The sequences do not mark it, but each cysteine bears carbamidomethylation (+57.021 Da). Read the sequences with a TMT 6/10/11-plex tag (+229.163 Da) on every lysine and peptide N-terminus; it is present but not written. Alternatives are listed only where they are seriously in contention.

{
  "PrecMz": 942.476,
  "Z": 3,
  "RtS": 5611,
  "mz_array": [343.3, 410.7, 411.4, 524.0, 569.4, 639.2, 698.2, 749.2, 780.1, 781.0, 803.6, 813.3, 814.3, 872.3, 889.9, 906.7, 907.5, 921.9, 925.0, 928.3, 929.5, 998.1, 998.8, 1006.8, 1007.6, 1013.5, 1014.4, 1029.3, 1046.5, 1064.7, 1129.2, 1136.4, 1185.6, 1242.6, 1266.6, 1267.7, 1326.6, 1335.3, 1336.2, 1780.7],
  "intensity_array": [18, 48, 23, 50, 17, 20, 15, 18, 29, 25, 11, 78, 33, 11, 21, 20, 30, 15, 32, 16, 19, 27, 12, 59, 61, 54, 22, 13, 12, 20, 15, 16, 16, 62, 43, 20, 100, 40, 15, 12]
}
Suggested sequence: ILLEDEAPGVPGETEPEPGYRGDR, fairly confident
Molecular formula: C120[13C]4H194N31[15N]O43; Cleavages seen: 11 of 23; Protein: Chromodomain helicase DNA binding protein 3 (Chd3, B1AR17); Species: Mus musculus; Precursor neutral mass: 2824.406 Da
Annotated peaks: {"b_1": 343.3, "y_7^2+": 410.7, "y_9^2+": 524.0, "b_3": 569.4, "y_11^2+": 639.2, "b_4": 698.2, "y_14^2+": 780.1, "b_5": 813.3, "b_5 isotope": 814.3, "y_17^2+": 906.7, "y_19-18^2+": 998.1, "y_19^2+": 1006.8, "b_7": 1013.5, "b_7 isotope": 1014.4, "y_9": 1046.5, "y_20^2+": 1064.7, "y_21^2+": 1129.2, "y_22^2+": 1185.6, "y_23^2+": 1242.6, "b_10": 1266.6, "b_10 isotope": 1267.7, "b_23^2+": 1326.6}

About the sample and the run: Sample from Mus musculus. Protein digestion was performed with trypsin. Tandem mass spectra were obtained by CID. Fragment tolerance: 0.5 m/z.